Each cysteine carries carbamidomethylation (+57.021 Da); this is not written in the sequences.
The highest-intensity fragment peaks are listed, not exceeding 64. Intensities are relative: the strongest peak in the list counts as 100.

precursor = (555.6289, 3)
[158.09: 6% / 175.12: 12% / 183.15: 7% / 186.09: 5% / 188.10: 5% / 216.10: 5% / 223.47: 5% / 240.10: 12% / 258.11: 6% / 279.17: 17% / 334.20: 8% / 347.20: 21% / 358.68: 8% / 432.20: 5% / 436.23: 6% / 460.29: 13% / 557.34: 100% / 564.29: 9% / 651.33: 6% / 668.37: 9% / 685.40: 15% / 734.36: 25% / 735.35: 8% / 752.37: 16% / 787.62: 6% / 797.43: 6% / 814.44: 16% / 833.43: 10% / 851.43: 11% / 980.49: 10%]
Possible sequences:
1. NALHQSTVEQPLTAR | 0.99
Chemical formula: C70H117N23O24
Monoisotopic mass: 1663.8642 Da
Error: +0.4 ppm
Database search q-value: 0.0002
Protein: Vacuolar protein sorting-associated protein 13 (RvY_17060-1, A0A1D1W7X1)
Neutral mass: 1663.865 Da
Residues whose order the peaks leave open: N1-A2, L3-H4, S6-T7, T13-A14
Fragment matches:
ion	m/z
a2	158.09
y1	175.12
b2	186.09
int. QS-CO	188.10
int. QS	216.10
int. EQ-H2O	240.10
int. EQ	258.11
y5^2	279.17
y6-H2O^2	334.20
y3	347.20
b4	436.23
y4	460.29
y5	557.34
b5	564.29
y6-NH3	668.37
y6	685.40
b7-H2O	734.36
b7-NH3	735.35
b7	752.37
y7-NH3	797.43
y7	814.44
b8-H2O	833.43
b8	851.43
b9	980.49

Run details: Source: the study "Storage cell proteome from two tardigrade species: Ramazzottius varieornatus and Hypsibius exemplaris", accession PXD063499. Species listed for the study: Ramazzottius varieornatus and Hypsibius exemplaris. The sample: material: storage cells; treatment: starved 48 h. Enzyme: trypsin. MS2 spectra: HCD, acquired on Orbitrap Exploris 480.